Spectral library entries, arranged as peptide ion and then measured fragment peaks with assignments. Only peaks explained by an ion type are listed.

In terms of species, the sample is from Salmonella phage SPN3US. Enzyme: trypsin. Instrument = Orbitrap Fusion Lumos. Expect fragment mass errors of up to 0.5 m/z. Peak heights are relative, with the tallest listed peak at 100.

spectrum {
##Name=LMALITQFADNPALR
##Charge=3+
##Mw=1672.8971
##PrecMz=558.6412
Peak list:
120.2/100 (imm F)
157.1/19 (y1-H2O)
175.1/24 (y1)
215.2/18 (b4^2+)
217.2/51 (a2)
245.1/30 (b2)
316.2/56 (b3)
401.3/20 (a4)
429.2/43 (b4)
456.3/69 (y4)
570.4/52 (y5)
685.4/68 (y6)
756.5/67 (y7)
903.5/45 (y8)
}
Confidence in the match: firm, 99%

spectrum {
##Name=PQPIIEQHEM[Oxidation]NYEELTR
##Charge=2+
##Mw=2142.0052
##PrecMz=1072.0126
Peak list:
175.1/19 (y1)
198.3/26 (a2)
226.2/100 (b2)
323.2/20 (b3)
389.2/14 (y3)
408.2/10 (a4)
436.3/14 (b4)
518.3/15 (y4)
647.4/8 (y5)
854.8/8 (y13^2+)
959.9/36 (y15^2+)
1054.5/28 (y8-NH3 or b9-H2O)
}
Confidence in the match: firm, 99%